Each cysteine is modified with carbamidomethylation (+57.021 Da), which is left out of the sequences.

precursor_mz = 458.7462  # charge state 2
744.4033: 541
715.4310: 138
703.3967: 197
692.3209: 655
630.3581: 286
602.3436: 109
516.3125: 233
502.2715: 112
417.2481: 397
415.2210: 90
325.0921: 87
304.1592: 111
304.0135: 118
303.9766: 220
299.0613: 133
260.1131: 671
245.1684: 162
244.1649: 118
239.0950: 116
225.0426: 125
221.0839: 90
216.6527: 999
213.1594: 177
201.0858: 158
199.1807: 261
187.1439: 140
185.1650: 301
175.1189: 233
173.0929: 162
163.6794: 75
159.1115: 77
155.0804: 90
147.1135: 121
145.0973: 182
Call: ATNNVLER
Match probability: 0.99
Chemical formula: C37H65N13O14
Calculated mass: 915.4774 Da
Error: +0.5 ppm
Cleavages seen: 6 of 7
Precursor neutral mass: 915.478 Da
Order not shown by the fragments: A1-T2
Ion assignments: 145.0973 = a2, 155.0804 = b2-H2O, 173.0929 = b2, 175.1189 = y1, 304.1592 = y2, 417.2481 = y3, 516.3125 = y4, 630.3581 = y5, 744.4033 = y6

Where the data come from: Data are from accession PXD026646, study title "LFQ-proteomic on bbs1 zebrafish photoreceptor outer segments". Species of origin: Danio rerio. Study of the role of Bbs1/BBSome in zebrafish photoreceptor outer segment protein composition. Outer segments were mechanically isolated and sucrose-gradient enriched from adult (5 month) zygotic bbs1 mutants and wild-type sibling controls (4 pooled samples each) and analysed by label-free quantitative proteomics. Recorded for this sample: material: photoreceptor outer segments (retina); genotype: bbs1 knockout; time: adult, 5 months; extract: sucrose gradient enriched outer segments. Digestion enzyme: trypsin. Fragment spectra were generated by HCD and measured on Q Exactive HF.